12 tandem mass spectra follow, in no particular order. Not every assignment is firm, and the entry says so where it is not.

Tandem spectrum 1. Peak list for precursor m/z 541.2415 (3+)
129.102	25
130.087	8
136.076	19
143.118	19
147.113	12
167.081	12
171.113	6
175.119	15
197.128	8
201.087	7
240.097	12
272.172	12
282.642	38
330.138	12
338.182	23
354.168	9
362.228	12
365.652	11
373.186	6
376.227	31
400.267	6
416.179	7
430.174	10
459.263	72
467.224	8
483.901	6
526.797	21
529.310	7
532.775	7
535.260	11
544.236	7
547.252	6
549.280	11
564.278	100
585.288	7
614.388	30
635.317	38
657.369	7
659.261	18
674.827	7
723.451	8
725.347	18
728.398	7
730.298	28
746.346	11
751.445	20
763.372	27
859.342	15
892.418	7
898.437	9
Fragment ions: 175.119 -> y1 +R, 338.182 -> y2 +Y, 467.224 -> y3 +E, 564.278 -> y4 +P, 282.642 -> y4^2, 635.317 -> y5 +A, 763.372 -> y6 +Q, 892.418 -> y7 +E, 416.179 -> b4, 544.236 -> b5 +Q, 659.261 -> b6 +D, 330.138 -> b6^2, 730.298 -> b7 +A, 365.652 -> b7^2, 859.342 -> b8 +E, 430.174 -> b8^2, 547.252 -> y4-NH3, 746.346 -> y6-NH3, 373.186 -> y6-H2O^2, 201.087 -> AE internal, 136.076 -> imm. Y
Peptide: N[Deamidated]GKDQDAEQAPEYR - 95%
Bond coverage: 10 of 13

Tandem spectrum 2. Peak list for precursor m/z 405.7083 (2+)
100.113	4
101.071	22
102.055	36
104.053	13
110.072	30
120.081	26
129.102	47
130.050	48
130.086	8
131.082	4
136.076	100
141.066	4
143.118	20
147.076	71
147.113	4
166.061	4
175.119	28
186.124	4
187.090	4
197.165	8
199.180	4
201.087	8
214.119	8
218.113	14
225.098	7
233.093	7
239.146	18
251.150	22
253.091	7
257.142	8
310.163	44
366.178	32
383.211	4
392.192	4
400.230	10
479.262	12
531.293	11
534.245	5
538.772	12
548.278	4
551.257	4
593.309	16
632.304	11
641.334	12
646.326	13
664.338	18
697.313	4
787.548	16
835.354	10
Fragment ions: 147.076 -> y1 +Q, 218.113 -> y2 +A, 697.313 -> y6, 251.150 -> b2 +LH, 366.178 -> b3 +D, 479.262 -> b4 +I, 593.309 -> b5 +N, 664.338 -> b6 +A, 130.050 -> y1-NH3, 201.087 -> y2-NH3, 646.326 -> b6-H2O, 101.071 -> imm. Q, 110.072 -> imm. H
Peptide: LHDINAQ - 99%
Bond coverage: 6 of 6 | Termini: one end was not made by the enzyme

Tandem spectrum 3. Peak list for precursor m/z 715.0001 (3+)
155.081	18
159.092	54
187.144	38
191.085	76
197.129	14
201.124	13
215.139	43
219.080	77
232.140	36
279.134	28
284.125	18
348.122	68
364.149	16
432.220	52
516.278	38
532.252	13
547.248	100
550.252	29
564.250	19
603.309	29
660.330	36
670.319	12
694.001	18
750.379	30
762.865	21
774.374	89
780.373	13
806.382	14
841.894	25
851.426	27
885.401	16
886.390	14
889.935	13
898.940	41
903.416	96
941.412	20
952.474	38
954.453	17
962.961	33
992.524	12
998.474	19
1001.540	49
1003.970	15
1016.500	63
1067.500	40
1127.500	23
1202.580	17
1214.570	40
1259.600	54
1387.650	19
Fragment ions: 232.140 -> y2 +GR, 432.220 -> y4 +AE, 547.248 -> y5 +D, 660.330 -> y6 +I, 774.374 -> y7 +N, 903.416 -> y8 +E, 1016.500 -> y9 +L, 1202.580 -> y10 +W, 1259.600 -> y11 +G, 1387.650 -> y12 +Q, 762.865 -> y13^2 +H, 806.382 -> y14^2 +S, 841.894 -> y15^2 +A, 962.961 -> y17^2 +EL, 998.474 -> y18^2 +A, 219.080 -> b2 +M[Oxidation]A, 348.122 -> b3 +E, 941.412 -> b9, 1127.500 -> b10 +W, 564.250 -> b10^2, 885.401 -> y8-H2O, 886.390 -> y8-NH3, 954.453 -> y17-NH3^2, 155.081 -> b2-CH4SO, 284.125 -> b3-CH4SO, 191.085 -> a2, 159.092 -> imm. W
Peptide: M[Oxidation]AELASHQGWLENIDAEGR - 99%
Bond coverage: 16 of 18 | Termini: one end was not made by the enzyme

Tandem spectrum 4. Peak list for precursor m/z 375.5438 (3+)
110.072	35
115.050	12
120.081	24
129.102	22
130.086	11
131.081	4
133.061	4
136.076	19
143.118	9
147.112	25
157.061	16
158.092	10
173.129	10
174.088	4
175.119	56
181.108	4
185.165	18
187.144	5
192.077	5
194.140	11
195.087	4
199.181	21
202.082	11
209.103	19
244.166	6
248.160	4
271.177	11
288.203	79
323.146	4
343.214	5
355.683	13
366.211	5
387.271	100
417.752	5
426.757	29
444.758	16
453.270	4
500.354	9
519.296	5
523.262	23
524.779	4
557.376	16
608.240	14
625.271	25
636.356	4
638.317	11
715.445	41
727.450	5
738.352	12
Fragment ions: 175.119 -> y1 +R, 288.203 -> y2 +I, 387.271 -> y3 +V, 194.140 -> y3^2, 500.354 -> y4 +L, 557.376 -> y5 +G, 715.445 -> y7 +GT, 426.757 -> y8^2 +H, 519.296 -> y10^2 +NA, 202.082 -> b2 +SN, 625.271 -> b7, 738.352 -> b8 +L, 158.092 -> y1-NH3, 271.177 -> y2-NH3, 417.752 -> y8-H2O^2, 453.270 -> y9-H2O^2, 608.240 -> b7-NH3, 174.088 -> a2, 181.108 -> AH-CO internal, 195.087 -> HG internal, 209.103 -> AH internal, 323.146 -> NAH internal, 110.072 -> imm. H
Peptide: SNAHGTGLVIR - 99%
Bond coverage: 9 of 10 | Termini: one end was not made by the enzyme

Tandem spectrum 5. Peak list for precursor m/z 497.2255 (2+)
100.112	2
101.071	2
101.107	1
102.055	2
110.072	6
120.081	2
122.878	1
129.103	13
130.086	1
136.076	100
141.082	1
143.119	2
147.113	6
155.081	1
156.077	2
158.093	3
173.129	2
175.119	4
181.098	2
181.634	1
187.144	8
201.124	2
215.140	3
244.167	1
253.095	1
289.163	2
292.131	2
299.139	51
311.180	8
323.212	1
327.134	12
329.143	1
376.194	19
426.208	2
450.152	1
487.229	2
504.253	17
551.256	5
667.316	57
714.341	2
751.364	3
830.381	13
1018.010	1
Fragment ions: 175.119 -> y1 +R, 289.163 -> y3 +GG, 376.194 -> y4 +S, 504.253 -> y5 +Q, 667.316 -> y6 +Y, 830.381 -> y7 +Y, 327.134 -> b2 +YY, 158.093 -> y1-NH3, 487.229 -> y5-NH3, 299.139 -> a2, 292.131 -> YQ internal, 101.071 -> imm. Q, 136.076 -> imm. Y
Peptide: YYYQSGGR - 99%
Bond coverage: 6 of 7 | Termini: one end was not made by the enzyme

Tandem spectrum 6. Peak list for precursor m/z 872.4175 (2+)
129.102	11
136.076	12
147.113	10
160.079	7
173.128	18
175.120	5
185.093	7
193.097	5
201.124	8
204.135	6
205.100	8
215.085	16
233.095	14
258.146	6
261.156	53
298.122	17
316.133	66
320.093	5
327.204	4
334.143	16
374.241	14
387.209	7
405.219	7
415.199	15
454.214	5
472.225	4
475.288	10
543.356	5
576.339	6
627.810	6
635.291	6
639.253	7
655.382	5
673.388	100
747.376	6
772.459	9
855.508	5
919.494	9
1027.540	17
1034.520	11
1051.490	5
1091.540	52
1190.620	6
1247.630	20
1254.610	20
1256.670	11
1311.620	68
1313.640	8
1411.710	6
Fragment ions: 147.113 -> y1 +K, 204.135 -> y2 +G, 261.156 -> y3 +G, 374.241 -> y4 +I, 475.288 -> y5 +T, 576.339 -> y6 +T, 673.388 -> y7 +P, 772.459 -> y8 +V, 919.494 -> y9 +M[Oxidation], 1034.520 -> y10 +D, 1091.540 -> y11 +G, 1254.610 -> y12 +Y, 627.810 -> y12^2, 1311.620 -> y13 +G, 233.095 -> b2 +MT, 334.143 -> b3 +T, 129.102 -> y1-H2O, 655.382 -> y7-H2O, 1027.540 -> y11-CH4SO, 1247.630 -> y13-CH4SO, 747.376 -> y15-H2O^2, 215.085 -> b2-H2O, 316.133 -> b3-H2O, 415.199 -> b4-H2O, 472.225 -> b5-H2O, 635.291 -> b6-H2O, 205.100 -> a2, 173.128 -> TV-CO internal, 201.124 -> TV internal, 258.146 -> TVG internal, 320.093 -> GDM[Oxidation] internal, 136.076 -> imm. Y
Peptide: MTTVGYGDM[Oxidation]VPTTIGGK - 99%
Bond coverage: 15 of 16 | Termini: one end was not made by the enzyme

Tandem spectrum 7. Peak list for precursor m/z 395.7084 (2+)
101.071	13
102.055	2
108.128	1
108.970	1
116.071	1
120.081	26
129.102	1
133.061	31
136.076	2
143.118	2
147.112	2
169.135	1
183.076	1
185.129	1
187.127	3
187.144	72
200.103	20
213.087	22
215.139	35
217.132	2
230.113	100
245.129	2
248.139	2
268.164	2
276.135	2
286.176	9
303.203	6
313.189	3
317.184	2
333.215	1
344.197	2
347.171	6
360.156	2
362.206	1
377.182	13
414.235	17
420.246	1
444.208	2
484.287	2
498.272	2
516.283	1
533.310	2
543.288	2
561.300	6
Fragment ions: 133.061 -> y1 +N, 230.113 -> y2 +P, 377.182 -> y3 +F, 215.139 -> b2 +TL, 286.176 -> b3 +A, 414.235 -> b4 +Q, 561.300 -> b5 +F, 213.087 -> y2-NH3, 360.156 -> y3-NH3, 268.164 -> b3-H2O, 543.288 -> b5-H2O, 187.144 -> a2, 533.310 -> a5, 185.129 -> LA internal, 200.103 -> AQ internal, 217.132 -> FP-CO internal, 245.129 -> FP internal, 248.139 -> QF-CO internal, 276.135 -> QF internal, 313.189 -> LAQ internal, 347.171 -> AQF internal, 101.071 -> imm. Q, 120.081 -> imm. F
Peptide: TLAQFPN - 95%
Bond coverage: 5 of 6 | Termini: one end was not made by the enzyme

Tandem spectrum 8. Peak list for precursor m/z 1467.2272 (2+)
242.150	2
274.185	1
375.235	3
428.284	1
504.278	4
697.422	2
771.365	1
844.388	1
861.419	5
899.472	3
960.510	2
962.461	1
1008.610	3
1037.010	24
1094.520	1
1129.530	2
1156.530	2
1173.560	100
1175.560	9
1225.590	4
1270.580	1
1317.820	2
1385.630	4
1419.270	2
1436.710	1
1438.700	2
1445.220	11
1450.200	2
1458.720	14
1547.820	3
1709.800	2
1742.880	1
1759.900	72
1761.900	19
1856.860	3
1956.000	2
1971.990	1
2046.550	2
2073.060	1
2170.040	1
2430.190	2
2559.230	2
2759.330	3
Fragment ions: 274.185 -> y2 +VR, 375.235 -> y3 +T, 504.278 -> y4 +E, 962.461 -> y8, 1173.560 -> y10 +PN, 1385.630 -> y12 +PD, 771.365 -> y13^2 +R, 1094.520 -> y19^2, 1225.590 -> y21^2 +YV, 242.150 -> b2 +LQ, 861.419 -> b7, 960.510 -> b8 +V, 1971.990 -> b17, 2073.060 -> b18 +T, 1037.010 -> b18^2, 2170.040 -> b19 +P, 2430.190 -> b21 +ME, 2559.230 -> b22 +E, 2759.330 -> b24 +TV, 844.388 -> y7-NH3, 1156.530 -> y10-NH3, 1270.580 -> y11-H2O, 1709.800 -> y15-H2O, 1856.860 -> y16-H2O, 1742.880 -> b15-H2O, 1458.720 -> parent-NH3^2
Peptide: LQLEYVDVVFAN[Deamidated]RPDPNTPMEETVR - 55%; alternatively LQLEYVDVVFANRPDPNTPMEETVR via the M+1 peak - 5%

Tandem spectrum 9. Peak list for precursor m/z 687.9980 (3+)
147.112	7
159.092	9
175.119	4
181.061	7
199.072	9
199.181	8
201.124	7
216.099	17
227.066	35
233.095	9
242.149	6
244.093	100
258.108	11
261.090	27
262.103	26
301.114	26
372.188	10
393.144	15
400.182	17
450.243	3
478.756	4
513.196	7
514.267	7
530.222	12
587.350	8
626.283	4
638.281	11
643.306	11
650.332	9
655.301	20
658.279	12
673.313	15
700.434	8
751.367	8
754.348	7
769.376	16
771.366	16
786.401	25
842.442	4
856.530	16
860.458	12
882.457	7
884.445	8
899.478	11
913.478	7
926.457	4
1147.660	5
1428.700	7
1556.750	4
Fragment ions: 262.103 -> y2 +EN, 393.144 -> y3 +M, 244.093 -> b2 +NE, 301.114 -> b3 +G, 400.182 -> b4 +V, 673.313 -> b7 +SSV, 786.401 -> b8 +L, 899.478 -> b9 +L, 1428.700 -> b15, 1556.750 -> b16 +Q, 227.066 -> b2-NH3, 655.301 -> b7-H2O, 769.376 -> b8-NH3, 882.457 -> b9-NH3, 216.099 -> a2, 372.188 -> a4, 233.095 -> ME-CO internal, 242.149 -> QL internal, 258.108 -> EQ internal, 261.090 -> ME internal
Peptide: NEGVSSVLLGASNAEQLMEN - 99%
Bond coverage: 10 of 19 | Termini: one end was not made by the enzyme

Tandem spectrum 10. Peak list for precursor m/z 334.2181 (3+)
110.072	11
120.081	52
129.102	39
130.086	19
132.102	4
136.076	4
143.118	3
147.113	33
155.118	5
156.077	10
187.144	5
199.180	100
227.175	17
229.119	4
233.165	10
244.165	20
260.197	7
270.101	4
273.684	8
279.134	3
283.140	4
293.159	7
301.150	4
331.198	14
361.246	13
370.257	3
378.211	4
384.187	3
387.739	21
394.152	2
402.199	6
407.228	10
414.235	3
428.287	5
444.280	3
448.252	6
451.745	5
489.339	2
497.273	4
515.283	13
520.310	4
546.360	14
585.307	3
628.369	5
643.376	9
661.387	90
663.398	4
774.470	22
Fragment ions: 147.113 -> y1 +K, 260.197 -> y2 +L, 361.246 -> y3 +T, 489.339 -> y4 +K, 546.360 -> y5 +G, 273.684 -> y5^2, 661.387 -> y6 +N[Deamidated], 331.198 -> y6^2, 774.470 -> y7 +L, 387.739 -> y7^2, 444.280 -> y8^2 +I, 227.175 -> b2 +LI, 129.102 -> y1-H2O, 130.086 -> y1-NH3, 643.376 -> y6-H2O, 199.180 -> a2, 229.119 -> LN[Deamidated] internal, 301.150 -> N[Deamidated]GK internal, 402.199 -> N[Deamidated]GKT internal, 414.235 -> LN[Deamidated]GK internal
Peptide: LILN[Deamidated]GKTLK - 99%
Bond coverage: 8 of 8

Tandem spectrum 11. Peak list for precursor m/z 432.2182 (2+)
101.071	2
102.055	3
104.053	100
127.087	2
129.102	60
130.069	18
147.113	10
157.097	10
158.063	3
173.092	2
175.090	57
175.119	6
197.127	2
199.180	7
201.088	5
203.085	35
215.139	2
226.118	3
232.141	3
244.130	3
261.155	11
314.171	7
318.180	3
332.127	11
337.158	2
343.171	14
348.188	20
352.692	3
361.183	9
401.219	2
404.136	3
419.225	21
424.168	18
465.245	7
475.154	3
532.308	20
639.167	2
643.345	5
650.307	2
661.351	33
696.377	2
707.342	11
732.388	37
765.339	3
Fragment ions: 147.113 -> y1 +K, 261.155 -> y2 +N, 348.188 -> y3 +S, 419.225 -> y4 +A, 532.308 -> y5 +L, 661.351 -> y6 +E, 732.388 -> y7 +A, 203.085 -> b2 +MA, 332.127 -> b3 +E, 129.102 -> y1-H2O, 244.130 -> y2-NH3, 643.345 -> y6-H2O, 175.090 -> a2, 173.092 -> AE-CO internal, 201.088 -> AE internal, 314.171 -> AEL internal, 102.055 -> imm. E, 104.053 -> imm. M
Peptide: MAELASNK - 99%
Bond coverage: 7 of 7 | Termini: one end was not made by the enzyme

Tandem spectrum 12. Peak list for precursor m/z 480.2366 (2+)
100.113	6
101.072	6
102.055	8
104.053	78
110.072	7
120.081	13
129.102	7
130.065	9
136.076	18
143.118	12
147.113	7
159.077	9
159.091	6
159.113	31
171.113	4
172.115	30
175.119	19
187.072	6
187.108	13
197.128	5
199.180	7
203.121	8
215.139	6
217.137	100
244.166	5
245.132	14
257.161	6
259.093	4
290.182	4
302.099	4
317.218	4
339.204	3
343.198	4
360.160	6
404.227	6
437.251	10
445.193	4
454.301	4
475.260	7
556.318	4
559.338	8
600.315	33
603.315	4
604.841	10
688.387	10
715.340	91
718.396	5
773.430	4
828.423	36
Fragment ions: 175.119 -> y1 +R, 437.251 -> y3 +YV, 600.315 -> y4 +Y, 715.340 -> y5 +D, 828.423 -> y6 +L, 245.132 -> b2 +ML, 360.160 -> b3 +D, 257.161 -> y2-NH3, 217.137 -> a2, 104.053 -> imm. M, 136.076 -> imm. Y
Peptide: MLDYYVR - 98%
Bond coverage: 5 of 6 | Termini: one end was not made by the enzyme

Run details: The sample comes from Mus musculus. Digestion was done with trypsin. MS used: Q Exactive.